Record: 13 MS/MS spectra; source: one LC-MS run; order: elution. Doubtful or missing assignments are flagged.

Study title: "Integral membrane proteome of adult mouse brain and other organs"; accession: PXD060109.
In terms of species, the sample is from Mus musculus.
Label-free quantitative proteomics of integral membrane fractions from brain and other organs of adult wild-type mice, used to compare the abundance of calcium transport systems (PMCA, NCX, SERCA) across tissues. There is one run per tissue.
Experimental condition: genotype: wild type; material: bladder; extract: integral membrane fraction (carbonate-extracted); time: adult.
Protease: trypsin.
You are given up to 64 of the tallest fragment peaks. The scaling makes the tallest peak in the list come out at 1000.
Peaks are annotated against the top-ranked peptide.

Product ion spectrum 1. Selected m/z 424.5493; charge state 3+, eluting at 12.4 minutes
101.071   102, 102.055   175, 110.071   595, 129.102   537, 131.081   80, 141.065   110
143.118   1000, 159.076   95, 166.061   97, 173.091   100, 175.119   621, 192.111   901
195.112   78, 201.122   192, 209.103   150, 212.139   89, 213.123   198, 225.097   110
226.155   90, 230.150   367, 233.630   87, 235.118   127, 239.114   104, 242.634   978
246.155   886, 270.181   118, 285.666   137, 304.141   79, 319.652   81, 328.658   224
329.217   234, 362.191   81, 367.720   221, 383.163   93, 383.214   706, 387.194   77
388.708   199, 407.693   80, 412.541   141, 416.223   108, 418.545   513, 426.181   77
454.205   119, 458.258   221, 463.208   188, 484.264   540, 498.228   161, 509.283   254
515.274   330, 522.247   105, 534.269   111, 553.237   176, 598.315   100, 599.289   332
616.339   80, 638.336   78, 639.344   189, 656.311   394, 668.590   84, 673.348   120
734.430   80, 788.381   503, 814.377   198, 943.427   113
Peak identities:
102.055 → immonium E
110.071 → immonium H
131.081 → internal GT-CO
141.065 → internal GT-H2O
159.076 → internal GT
175.119 → y1
192.111 → y3++
209.103 → internal HA
212.139 → b2-H2O
213.123 → b2-NH3
230.150 → b2
233.630 → y4-H2O++
239.114 → internal TH
242.634 → y4++
246.155 → y2
319.652 → y6-H2O++
328.658 → y6++
329.217 → b3
383.214 → y3
407.693 → y8++
418.545 → parent-H2O+++
458.258 → b4
463.208 → y9-H2O++
484.264 → y4
515.274 → b5
598.315 → b6-H2O
599.289 → y5
616.339 → b6
656.311 → y6
673.348 → b7
788.381 → b8
814.377 → y8
943.427 → y9
Ranked matches:
1) SK[+14.0157]VEGTGDTHAR: 85%
2) other: 15%
Molecular formula: C51H86N18O20; Precursor error: -0.4 ppm; Organism: Mus musculus; Order taken from the database: S1-K2

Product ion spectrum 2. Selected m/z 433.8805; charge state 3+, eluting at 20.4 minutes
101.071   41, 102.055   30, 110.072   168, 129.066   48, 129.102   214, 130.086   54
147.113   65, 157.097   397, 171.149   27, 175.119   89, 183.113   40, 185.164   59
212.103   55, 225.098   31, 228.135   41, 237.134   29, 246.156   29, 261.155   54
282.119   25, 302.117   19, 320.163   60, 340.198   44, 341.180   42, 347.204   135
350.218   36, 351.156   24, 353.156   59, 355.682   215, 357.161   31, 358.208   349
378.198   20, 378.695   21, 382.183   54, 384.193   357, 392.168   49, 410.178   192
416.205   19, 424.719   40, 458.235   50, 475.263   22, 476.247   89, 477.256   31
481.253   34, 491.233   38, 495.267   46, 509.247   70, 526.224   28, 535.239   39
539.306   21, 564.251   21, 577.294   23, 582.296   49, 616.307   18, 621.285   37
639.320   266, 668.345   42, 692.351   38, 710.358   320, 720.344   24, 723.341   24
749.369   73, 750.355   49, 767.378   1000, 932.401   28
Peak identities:
110.072 → immonium H
175.119 → y1
185.164 → a2
246.156 → y2
347.204 → y3
350.218 → b3
458.235 → y4-H2O
476.247 → y4
535.239 → y10-H2O++
577.294 → y5
616.307 → y6-H2O
723.341 → b7
932.401 → y9-H2O
Ranked matches:
1) LVHSNDGTQ[+0.9840]TAR: 85%
2) other: 15%
Molecular formula: C52H86N18O21; Precursor error: -1.4 ppm; Organism: Mus musculus; Order taken from the database: L1-H3, S4-G7

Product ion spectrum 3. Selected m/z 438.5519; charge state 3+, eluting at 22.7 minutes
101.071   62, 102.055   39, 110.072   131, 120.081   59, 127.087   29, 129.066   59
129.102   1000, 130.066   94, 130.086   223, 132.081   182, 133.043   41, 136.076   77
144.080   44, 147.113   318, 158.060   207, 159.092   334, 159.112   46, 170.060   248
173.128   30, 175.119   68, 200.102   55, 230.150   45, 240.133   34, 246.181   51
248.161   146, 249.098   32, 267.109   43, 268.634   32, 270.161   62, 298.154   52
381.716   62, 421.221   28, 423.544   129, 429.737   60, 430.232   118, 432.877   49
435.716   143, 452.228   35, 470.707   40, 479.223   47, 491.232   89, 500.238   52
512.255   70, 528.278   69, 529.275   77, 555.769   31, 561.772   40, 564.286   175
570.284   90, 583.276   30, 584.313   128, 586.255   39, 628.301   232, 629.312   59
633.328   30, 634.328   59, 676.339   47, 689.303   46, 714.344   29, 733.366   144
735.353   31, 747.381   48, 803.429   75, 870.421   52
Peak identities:
101.071 → immonium Q
102.055 → immonium E
110.072 → immonium H
129.102 → y1-H2O
130.086 → y1-NH3
147.113 → y1
159.092 → immonium W
246.181 → y2
298.154 → b2-NH3
432.877 → parent-NH3+++
435.716 → y7++
452.228 → internal KEHG
470.707 → b7++
491.232 → y8-H2O++
500.238 → y8++
555.769 → y9-NH3++
564.286 → y9++
676.339 → y5
733.366 → y6
870.421 → y7
Ranked matches:
1) WKEHGC[+71.0371]QQVK: 70%
2) other: 30%

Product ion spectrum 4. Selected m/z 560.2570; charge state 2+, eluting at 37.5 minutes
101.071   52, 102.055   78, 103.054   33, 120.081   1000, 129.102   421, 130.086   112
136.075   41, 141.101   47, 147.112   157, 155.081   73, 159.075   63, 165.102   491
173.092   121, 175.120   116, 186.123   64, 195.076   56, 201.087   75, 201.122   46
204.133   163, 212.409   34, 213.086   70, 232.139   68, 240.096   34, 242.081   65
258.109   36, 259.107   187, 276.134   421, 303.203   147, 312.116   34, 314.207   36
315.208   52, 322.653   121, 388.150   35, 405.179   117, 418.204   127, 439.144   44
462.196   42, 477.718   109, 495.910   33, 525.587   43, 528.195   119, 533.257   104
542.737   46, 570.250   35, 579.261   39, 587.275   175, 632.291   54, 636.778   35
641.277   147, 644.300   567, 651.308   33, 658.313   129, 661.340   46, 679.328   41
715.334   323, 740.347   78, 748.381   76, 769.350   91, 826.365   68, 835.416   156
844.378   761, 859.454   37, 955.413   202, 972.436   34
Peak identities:
101.071 → immonium Q
102.055 → immonium E
120.081 → immonium F
173.092 → internal EA-CO
175.120 → y1
201.087 → internal EA
232.139 → y2
240.096 → internal QE-H2O
258.109 → internal QE
259.107 → b2-NH3
276.134 → b2
322.653 → y5++
388.150 → b3-NH3
405.179 → b3
418.204 → y3
477.718 → y8-H2O++
644.300 → y5
715.334 → y6
826.365 → y7-H2O
844.378 → y7
955.413 → y8-NH3
972.436 → y8
Ranked matches:
1) FQEAPEE[+57.0215]GR: 70%
2) other: 30%

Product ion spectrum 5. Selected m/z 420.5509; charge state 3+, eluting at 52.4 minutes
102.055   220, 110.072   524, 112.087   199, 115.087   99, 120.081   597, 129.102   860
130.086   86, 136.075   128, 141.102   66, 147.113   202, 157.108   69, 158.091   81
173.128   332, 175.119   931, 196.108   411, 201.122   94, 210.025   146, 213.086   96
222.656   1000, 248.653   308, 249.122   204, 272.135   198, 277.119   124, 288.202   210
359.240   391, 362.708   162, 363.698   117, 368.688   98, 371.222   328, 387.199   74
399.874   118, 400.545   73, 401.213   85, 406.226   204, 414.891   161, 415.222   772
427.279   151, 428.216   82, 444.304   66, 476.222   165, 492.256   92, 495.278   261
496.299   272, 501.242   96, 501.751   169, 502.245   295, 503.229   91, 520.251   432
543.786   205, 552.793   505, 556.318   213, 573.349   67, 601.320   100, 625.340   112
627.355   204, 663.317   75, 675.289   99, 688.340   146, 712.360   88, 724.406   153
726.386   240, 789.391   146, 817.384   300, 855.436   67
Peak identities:
102.055 → immonium E
110.072 → immonium H
112.087 → immonium R-NH3
120.081 → immonium F
157.108 → y1-H2O
158.091 → y1-NH3
175.119 → y1
248.653 → y4++
288.202 → y2
359.240 → y3
363.698 → y6++
387.199 → b3-H2O
428.216 → y7++
496.299 → y4
501.751 → y8++
625.340 → y5
726.386 → y6
855.436 → y7
Ranked matches:
1) TK[+27.9949]FETEHALR: 40%
2) [+27.9949]-TKFETEHALR: 40%
3) T[+27.9949]KFETEHALR: 10%
Organism: Mus musculus

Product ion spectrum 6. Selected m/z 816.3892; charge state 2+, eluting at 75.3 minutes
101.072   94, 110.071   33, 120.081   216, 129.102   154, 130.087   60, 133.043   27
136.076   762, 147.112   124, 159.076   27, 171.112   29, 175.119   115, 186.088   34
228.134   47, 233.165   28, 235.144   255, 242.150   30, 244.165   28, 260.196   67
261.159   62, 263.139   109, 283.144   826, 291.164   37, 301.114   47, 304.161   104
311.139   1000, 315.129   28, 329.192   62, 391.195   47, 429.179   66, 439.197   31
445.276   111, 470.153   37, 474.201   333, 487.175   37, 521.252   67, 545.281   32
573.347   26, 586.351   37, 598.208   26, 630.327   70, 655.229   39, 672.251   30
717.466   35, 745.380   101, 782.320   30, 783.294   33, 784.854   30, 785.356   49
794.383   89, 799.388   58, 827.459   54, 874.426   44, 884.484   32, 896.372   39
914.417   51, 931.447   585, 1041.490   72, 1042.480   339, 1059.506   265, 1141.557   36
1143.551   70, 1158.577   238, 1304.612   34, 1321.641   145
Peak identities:
101.072 → immonium Q
120.081 → immonium F
129.102 → y1-H2O
130.087 → y1-NH3
136.076 → immonium Y
147.112 → y1
186.088 → internal QG
228.134 → internal VQ
235.144 → internal YV-CO
242.150 → internal QL
260.196 → y2
263.139 → internal YV
283.144 → a2
301.114 → internal D[+57.0215]Q
311.139 → b2
315.129 → internal QGE
391.195 → internal YVQ
445.276 → y4
474.201 → b3
487.175 → internal QGED[+57.0215]
521.252 → y9-H2O++
745.380 → y6
874.426 → y7
914.417 → y8-NH3
931.447 → y8
1041.490 → y9-H2O
1042.480 → y9-NH3
1059.506 → y9
1141.557 → y10-NH3
1158.577 → y10
1304.612 → y11-NH3
1321.641 → y11
Ranked matches:
1) YFYVQGED[+57.0215]QGQLK: 70%
2) other: 30%

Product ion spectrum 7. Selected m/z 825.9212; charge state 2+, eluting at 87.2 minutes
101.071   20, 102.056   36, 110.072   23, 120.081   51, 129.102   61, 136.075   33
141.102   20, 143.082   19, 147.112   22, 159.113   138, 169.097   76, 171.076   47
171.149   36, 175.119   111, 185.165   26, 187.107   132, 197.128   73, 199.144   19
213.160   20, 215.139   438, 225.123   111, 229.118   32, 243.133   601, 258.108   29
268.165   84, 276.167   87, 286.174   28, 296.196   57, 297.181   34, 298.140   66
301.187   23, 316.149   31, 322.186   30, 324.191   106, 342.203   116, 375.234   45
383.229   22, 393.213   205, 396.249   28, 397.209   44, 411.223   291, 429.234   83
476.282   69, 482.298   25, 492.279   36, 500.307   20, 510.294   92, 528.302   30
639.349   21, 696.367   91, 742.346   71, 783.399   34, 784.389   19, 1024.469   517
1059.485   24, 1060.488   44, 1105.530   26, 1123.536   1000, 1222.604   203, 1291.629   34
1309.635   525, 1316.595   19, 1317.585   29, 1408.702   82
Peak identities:
102.056 → a1
136.075 → immonium Y
159.113 → internal VS-CO
169.097 → internal VS-H2O
171.149 → internal VV-CO
175.119 → y1
185.165 → internal LV-CO
187.107 → internal VS
199.144 → internal VV
213.160 → internal LV
215.139 → a2
225.123 → b2-H2O
243.133 → b2
268.165 → internal VSV-H2O
276.167 → y2
286.174 → internal VSV
324.191 → b3-H2O
342.203 → b3
375.234 → y3
411.223 → b4-H2O
429.234 → b4
476.282 → y4
500.307 → a5
510.294 → b5-H2O
528.302 → b5
639.349 → y5
696.367 → y6
783.399 → y7
1024.469 → y10
1105.530 → y11-H2O
1123.536 → y11
1222.604 → y12
1291.629 → y13-H2O
1309.635 → y13
1408.702 → y14
Ranked matches:
1) ELVSVVD[-18.0106]SGSGYTVTR: 55%
2) ELVSVVDS[-18.0106]GSGYTVTR: 30%
3) other: 15%
Organism: Mus musculus

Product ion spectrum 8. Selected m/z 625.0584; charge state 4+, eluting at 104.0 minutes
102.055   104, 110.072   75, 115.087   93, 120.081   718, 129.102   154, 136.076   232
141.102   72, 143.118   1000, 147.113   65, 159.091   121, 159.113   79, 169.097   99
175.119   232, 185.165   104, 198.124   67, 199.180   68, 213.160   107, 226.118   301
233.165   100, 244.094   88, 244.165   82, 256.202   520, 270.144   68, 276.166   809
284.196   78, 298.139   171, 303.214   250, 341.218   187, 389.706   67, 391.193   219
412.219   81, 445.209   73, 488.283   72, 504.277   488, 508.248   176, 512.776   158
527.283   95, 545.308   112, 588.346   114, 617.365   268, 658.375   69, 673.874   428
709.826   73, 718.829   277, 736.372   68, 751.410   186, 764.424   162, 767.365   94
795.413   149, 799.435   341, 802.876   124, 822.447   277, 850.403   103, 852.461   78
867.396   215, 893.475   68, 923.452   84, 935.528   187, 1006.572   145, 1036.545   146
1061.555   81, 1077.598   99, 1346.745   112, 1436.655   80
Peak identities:
102.055 → immonium E
110.072 → immonium H
120.081 → immonium F
159.113 → a2
169.097 → b2-H2O
175.119 → y1
226.118 → b3-H2O
276.166 → y2
298.139 → internal EPA
391.193 → y3
445.209 → internal FEPA
504.277 → y4
617.365 → y5
709.826 → b13-H2O++
718.829 → b13++
736.372 → b7
764.424 → y6
767.365 → b14++
802.876 → b15++
867.396 → b16++
893.475 → y7
1061.555 → y9
1436.655 → b13
Ranked matches:
1) VSGQGLH[+57.0215]EGHTFEPAEFIIDTR: 25%
2) other: 75%

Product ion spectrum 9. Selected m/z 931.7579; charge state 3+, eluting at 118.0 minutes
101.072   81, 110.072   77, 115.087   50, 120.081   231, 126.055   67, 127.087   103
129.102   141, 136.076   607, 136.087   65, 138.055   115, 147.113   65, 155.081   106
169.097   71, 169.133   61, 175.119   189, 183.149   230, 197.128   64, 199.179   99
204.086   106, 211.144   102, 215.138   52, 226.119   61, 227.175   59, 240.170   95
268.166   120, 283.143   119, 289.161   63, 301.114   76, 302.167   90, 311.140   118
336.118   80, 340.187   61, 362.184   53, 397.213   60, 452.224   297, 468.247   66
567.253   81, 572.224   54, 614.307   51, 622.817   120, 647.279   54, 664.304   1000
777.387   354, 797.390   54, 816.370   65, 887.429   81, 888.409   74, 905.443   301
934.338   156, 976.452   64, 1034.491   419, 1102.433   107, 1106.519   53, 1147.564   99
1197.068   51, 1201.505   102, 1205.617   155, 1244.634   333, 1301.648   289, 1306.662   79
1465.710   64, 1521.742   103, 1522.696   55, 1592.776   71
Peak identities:
101.072 → immonium Q
120.081 → immonium F
127.087 → internal GP-CO
136.076 → immonium Y
155.081 → internal GP
169.097 → internal PA
175.119 → y1
183.149 → internal PI-CO
211.144 → internal PI
268.166 → internal PAV
283.143 → a2
289.161 → y2
301.114 → internal D[+57.0215]Q
311.140 → b2
336.118 → internal YD[+57.0215]
340.187 → internal PIE
452.224 → y3
468.247 → internal PIEQ
567.253 → y4
614.307 → y10-NH3++
622.817 → y10++
647.279 → y5-NH3
664.304 → y5
777.387 → y6
887.429 → y7-H2O
888.409 → y7-NH3
905.443 → y7
934.338 → b6
1034.491 → y8
1102.433 → b8
1147.564 → y9
1201.505 → b9
1244.634 → y10
1301.648 → y11
1521.742 → y13
1592.776 → y14
Ranked matches:
1) YFYD[+57.0215]QC[+57.0215]PAVAGYGPIEQLPDYNR: 65%
2) [+57.0215]-YFYDQC[+57.0215]PAVAGYGPIEQLPDYNR: 5%
3) other: 30%

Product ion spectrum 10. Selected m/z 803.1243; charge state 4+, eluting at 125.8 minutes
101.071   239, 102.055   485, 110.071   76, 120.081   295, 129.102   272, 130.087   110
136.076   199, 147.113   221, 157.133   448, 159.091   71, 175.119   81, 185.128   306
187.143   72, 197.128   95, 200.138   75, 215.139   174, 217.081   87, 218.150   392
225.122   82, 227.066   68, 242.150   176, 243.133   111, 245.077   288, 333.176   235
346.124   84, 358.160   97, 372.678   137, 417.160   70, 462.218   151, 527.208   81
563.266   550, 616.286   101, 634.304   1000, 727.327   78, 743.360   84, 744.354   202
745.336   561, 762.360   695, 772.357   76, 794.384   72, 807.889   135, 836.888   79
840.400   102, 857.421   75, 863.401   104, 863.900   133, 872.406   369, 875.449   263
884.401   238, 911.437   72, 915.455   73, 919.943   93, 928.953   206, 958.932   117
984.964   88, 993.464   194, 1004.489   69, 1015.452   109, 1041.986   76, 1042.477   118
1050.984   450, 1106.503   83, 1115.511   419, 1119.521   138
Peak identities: -
Ranked matches: no peptide assigned

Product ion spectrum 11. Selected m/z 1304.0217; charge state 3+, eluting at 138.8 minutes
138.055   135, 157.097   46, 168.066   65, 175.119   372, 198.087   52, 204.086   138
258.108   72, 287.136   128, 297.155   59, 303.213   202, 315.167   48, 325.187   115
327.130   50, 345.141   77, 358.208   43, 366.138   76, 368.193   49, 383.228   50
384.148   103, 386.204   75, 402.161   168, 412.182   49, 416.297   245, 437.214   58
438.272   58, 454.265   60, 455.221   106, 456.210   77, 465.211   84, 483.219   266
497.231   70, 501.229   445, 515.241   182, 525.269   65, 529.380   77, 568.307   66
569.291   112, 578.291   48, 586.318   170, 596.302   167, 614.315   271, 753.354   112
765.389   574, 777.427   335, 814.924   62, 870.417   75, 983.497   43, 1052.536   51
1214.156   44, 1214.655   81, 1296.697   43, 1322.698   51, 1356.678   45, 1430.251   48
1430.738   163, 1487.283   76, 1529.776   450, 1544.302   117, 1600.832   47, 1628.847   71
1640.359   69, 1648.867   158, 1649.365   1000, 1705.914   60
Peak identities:
157.097 → b2
175.119 → y1
258.108 → internal AAD
287.136 → internal GSAA
297.155 → b4-H2O
303.213 → y2
315.167 → b4
325.187 → internal PIN
345.141 → internal SAAD
358.208 → a5
368.193 → b5-H2O
386.204 → b5
416.297 → y3
438.272 → internal IPIN
483.219 → b6-H2O
501.229 → b6
529.380 → y4
586.318 → a7
596.302 → y9++
614.315 → b7
765.389 → y13++
777.427 → y6
814.924 → y14++
1214.156 → y22++
1214.655 → y22++ 13C
1430.251 → y26++
1529.776 → y13
1628.847 → y14
1640.359 → y30-NH3++
1648.867 → y30++
Ranked matches:
1) VGSAADIPINISETDLSLLTATVVPPSGREEPC[+47.9847]LLKR: 40%
2) other: 60%

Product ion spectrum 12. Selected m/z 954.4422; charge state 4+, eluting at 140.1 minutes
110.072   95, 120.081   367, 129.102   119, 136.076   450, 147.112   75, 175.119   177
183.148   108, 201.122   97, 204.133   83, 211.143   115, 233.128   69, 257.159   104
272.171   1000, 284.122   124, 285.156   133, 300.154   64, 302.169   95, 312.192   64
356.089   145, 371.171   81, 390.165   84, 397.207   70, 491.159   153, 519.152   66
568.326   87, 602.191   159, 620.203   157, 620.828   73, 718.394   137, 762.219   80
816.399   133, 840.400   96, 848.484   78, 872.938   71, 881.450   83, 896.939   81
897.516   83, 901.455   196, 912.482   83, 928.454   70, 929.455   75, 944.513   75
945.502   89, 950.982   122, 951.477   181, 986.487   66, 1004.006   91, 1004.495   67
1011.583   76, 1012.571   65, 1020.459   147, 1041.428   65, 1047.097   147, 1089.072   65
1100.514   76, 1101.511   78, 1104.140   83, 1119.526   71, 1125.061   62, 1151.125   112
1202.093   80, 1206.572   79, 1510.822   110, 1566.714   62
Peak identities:
110.072 → immonium H
120.081 → immonium F
129.102 → y1-H2O
136.076 → immonium Y
147.112 → y1
284.122 → internal PAD
300.154 → internal ADI
312.192 → internal PIT
356.089 → b3
371.171 → internal C[+57.0215]PI
397.207 → internal PADI
491.159 → a4
519.152 → b4
602.191 → b5-H2O
620.203 → b5
762.219 → b6-H2O
840.400 → y16++
896.939 → y17++
1004.006 → y19++
1020.459 → y9
1101.511 → y10-H2O
1119.526 → y10
1202.093 → y23++
1206.572 → y11
1566.714 → y15
Ranked matches:
1) C[+39.9949]PDYTC[+57.0215]PITFSSPADITILLDSSASVGSHNFETTK: 40%
2) other: 60%

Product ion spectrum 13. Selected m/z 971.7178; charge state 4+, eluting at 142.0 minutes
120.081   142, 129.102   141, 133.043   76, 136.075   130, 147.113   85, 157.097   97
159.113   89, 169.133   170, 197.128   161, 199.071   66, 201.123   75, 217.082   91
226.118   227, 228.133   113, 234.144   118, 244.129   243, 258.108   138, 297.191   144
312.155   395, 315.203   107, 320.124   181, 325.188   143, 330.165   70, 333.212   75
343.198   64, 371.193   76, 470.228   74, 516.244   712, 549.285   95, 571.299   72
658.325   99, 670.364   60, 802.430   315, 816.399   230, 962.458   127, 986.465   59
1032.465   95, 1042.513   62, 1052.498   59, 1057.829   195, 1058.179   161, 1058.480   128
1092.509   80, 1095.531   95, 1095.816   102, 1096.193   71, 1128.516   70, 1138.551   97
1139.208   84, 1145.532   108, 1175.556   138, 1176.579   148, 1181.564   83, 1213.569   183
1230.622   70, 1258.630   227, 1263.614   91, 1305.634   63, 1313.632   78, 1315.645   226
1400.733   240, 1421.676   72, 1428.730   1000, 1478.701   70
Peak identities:
129.102 → a2
133.043 → immonium C(cam)
147.113 → y1
157.097 → b2
226.118 → b3-H2O
234.144 → y2
244.129 → b3
312.155 → internal ELS-H2O
315.203 → y3-H2O
325.188 → b4-H2O
330.165 → internal ELS
333.212 → y3
343.198 → b4
371.193 → internal QEL
549.285 → y5
802.430 → y8
962.458 → y9
1057.829 → y28+++
1092.509 → y19++
1095.531 → y29+++
1138.551 → y30+++
1176.579 → y11
1181.564 → y21-CH4SO++
1213.569 → y21++
1230.622 → a12
1258.630 → b12
1305.634 → y12
1313.632 → y23++
1421.676 → y25++
Ranked matches:
1) VGSVQELSELSETVLETLHDAM[+15.9949]H[+57.0215]ETLC[+57.0215]PGVTDVSK: 30%
2) VGSVQELSELSETVLETLH[+57.0215]DAM[+15.9949]HETLC[+57.0215]PGVTDVSK: 25%
3) VGSVQELSELSETVLETLHD[+57.0215]AM[+15.9949]HETLC[+57.0215]PGVTDVSK: 10%
4) other: 35%